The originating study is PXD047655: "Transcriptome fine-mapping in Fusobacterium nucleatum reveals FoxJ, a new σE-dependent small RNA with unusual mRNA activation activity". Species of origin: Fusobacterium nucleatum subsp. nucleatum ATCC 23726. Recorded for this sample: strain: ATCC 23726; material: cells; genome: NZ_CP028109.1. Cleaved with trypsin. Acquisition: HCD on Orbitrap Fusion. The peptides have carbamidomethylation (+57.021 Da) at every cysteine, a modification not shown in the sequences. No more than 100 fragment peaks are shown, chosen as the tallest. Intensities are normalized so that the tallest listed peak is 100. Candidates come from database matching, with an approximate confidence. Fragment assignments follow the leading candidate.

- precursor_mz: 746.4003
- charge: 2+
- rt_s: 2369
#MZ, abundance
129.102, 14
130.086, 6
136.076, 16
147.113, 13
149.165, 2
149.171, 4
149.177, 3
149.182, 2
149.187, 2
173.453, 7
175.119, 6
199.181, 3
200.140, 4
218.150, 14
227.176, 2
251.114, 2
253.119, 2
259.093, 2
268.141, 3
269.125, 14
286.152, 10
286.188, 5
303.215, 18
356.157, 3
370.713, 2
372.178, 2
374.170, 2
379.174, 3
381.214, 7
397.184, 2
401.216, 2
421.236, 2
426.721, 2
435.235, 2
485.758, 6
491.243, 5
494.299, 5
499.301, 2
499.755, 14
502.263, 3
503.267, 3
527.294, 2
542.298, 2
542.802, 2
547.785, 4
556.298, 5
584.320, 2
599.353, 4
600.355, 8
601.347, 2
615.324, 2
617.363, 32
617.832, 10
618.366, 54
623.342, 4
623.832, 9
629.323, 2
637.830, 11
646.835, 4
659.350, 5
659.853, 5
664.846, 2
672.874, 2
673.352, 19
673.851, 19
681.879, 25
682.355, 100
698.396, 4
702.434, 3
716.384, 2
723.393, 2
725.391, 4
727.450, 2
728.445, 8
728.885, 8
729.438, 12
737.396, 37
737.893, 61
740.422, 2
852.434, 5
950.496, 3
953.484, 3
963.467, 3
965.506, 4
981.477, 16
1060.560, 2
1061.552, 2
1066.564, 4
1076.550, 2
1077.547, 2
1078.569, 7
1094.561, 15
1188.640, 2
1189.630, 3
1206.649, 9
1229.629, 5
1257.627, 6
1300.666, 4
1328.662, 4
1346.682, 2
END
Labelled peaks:
* 147.11 = y1 +K
* 218.15 = y2 +A
* 381.21 = y3 +Y
* 494.30 = y4 +L
* 623.34 = y5 +E
* 965.51 = y8 +GRE
* 1206.65 = y10 +QL
* 681.88 = y11++ +R
* 286.15 = b2 +ER
* 527.29 = b4 +QL
* 584.32 = b5 +G
* 740.42 = b6 +R
* 370.71 = b6++
* 435.24 = b7++ +E
* 499.76 = b8++ +E
* 556.30 = b9++ +L
* 637.83 = b10++ +Y
* 673.35 = b11++ +A
* 129.10 = y1-H2O
* 130.09 = y1-NH3
* 200.14 = y2-H2O
* 1188.64 = y10-H2O
* 1189.63 = y10-NH3
* 672.87 = y11-H2O++
* 268.14 = b2-H2O
* 269.13 = b2-NH3
* 397.18 = b3-NH3
* 723.39 = b6-NH3
* 852.43 = b7-NH3
* 426.72 = b7-NH3++
* 981.48 = b8-NH3
* 491.24 = b8-NH3++
* 1094.56 = b9-NH3
* 547.79 = b9-NH3++
* 1257.63 = b10-NH3
* 1328.66 = b11-NH3
* 499.30 = a4
* 737.40 = precursor-H2O++
* 737.89 = precursor-NH3++
* 259.09 = internal-EE
* 372.18 = internal-EEL
* 136.08 = imm Y
* 673.85 = b11++ 13C
Interpretation: ERQLGREELYAK
Est. probability: 99%
Formula: C64H106N20O21
Monoisotopic mass: 1490.7841 Da
Precursor mass error: +1.3 ppm
Species: Fusobacterium nucleatum
Precursor neutral mass: 1490.786 Da
Stretches of unproven order: Q3-L4